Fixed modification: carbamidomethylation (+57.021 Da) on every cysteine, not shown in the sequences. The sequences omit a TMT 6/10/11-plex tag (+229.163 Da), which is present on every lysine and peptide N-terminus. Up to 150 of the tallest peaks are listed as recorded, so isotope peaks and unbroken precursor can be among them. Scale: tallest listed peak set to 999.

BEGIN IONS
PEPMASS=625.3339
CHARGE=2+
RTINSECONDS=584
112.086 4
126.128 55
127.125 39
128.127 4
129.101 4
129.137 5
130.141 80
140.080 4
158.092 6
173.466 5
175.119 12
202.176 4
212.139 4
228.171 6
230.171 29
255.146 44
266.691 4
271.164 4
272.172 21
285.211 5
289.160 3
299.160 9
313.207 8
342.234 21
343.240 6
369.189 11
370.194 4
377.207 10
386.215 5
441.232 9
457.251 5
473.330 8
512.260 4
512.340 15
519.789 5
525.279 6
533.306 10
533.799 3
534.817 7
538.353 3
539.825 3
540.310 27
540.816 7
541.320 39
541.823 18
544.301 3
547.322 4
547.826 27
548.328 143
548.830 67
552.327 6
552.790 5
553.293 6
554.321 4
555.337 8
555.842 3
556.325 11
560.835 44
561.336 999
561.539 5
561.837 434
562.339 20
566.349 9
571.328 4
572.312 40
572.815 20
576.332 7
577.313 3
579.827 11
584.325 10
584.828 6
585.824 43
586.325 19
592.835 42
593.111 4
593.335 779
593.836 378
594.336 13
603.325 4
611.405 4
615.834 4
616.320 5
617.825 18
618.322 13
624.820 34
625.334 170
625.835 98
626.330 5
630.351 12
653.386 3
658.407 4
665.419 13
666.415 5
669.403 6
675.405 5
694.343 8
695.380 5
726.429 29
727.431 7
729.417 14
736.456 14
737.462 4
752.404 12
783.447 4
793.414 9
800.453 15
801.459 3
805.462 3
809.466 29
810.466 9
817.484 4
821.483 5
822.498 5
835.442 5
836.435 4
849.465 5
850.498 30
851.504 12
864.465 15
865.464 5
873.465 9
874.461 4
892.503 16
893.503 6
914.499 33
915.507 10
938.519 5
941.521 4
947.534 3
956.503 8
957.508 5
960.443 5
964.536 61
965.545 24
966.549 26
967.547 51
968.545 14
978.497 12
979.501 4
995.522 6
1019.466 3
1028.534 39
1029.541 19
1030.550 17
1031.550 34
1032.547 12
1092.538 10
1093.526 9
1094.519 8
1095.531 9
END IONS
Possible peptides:
1. M(+15.99)M(+15.99)GIVANPR (0.90)
Modifications: oxidation on M1 and oxidation on M2; Calculated monoisotopic mass: 1248.6522 Da; Share of listed intensity explained: 41%; Bonds covered: 8 of 8; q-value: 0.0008; Observed mass: 1248.653 Da
Peak identities:
immonium R-NH3 112.086
reporter ion 126.128
reporter ion 127.125
reporter ion 128.127
reporter ion 129.137
reporter ion 130.141
y1-NH3 158.092
y1 175.119
whole tag 230.171
y2-NH3 255.146
y2 272.172
y3-NH3 369.189
y3-NH3 13C 370.194
b1 377.207
y3 386.215
y4 457.251
y5 556.325
p-CH4SO^2+ 593.335
p-CH4SO^2+ 13C 593.836
p-CH4SO^2+ 13C2 594.336
p-H2O^2+ 616.320
p^2+ 625.334
p^2+ 13C 625.835
b4-CH4SO 630.351
y6 669.403
b4 694.343
y7 726.429
y7 13C 727.431
b5-CH4SO 729.417
b5 793.414
b6-CH4SO 800.453
b6-CH4SO 13C 801.459
y8-CH4SO 809.466
y8-CH4SO 13C 810.466
b6 864.465
b6 13C 865.464
y8 873.465
y8 13C 874.461
b7-CH4SO 914.499
b7-CH4SO 13C 915.507
b7 978.497
b7 13C 979.501

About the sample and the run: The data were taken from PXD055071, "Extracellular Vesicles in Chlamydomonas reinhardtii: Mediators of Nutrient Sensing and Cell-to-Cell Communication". organism=Chlamydomonas reinhardtii. Experimental condition: material: extracellular vesicles from culture medium. Peptides were generated by digestion with trypsin. Tandem mass spectra were obtained on Orbitrap Fusion by means of HCD fragmentation.